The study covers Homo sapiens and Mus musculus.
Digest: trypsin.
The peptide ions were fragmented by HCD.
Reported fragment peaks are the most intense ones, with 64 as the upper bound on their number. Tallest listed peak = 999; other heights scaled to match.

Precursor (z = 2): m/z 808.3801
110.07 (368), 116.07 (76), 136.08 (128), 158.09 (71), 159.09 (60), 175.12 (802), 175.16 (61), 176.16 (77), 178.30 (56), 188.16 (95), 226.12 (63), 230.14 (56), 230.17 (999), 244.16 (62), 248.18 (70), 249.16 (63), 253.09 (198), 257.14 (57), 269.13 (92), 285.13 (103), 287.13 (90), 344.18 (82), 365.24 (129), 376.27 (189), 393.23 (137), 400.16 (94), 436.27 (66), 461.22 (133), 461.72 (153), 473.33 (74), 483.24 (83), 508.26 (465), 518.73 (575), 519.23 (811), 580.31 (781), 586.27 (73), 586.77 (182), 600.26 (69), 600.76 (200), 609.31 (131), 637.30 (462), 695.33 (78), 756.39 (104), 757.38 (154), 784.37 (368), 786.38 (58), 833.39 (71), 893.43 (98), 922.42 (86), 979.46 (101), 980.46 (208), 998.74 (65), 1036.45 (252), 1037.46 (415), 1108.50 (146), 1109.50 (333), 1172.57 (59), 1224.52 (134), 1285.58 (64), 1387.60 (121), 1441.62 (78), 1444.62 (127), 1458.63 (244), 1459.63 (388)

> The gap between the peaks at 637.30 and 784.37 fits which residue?
The two peaks differ by 147.07; this matches phenylalanine (F), residue mass 147.07.

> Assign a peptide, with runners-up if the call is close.
[TMT6plex]-YDEFHDYLER
Certainty: 0.99
Other contenders: none found

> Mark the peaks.
110.07,Imm-H
136.08,Imm-Y
158.09,y(1)-NH3
175.12,y(1)
230.17,tag ion
253.09,internal HD
257.14,internal FH-CO
285.13,internal FH
287.13,y(2)-NH3
365.24,a(1)
393.23,b(1)
400.16,internal FHD
461.22,b(5)++
461.72,b(5)++ isotope
508.26,b(2)
518.73,b(6)++
580.31,y(4)
600.26,b(7)++
609.31,a(3)
637.30,b(3)
695.33,y(5)
784.37,b(4)
979.46,y(7)
1036.45,b(6)
1108.50,y(8)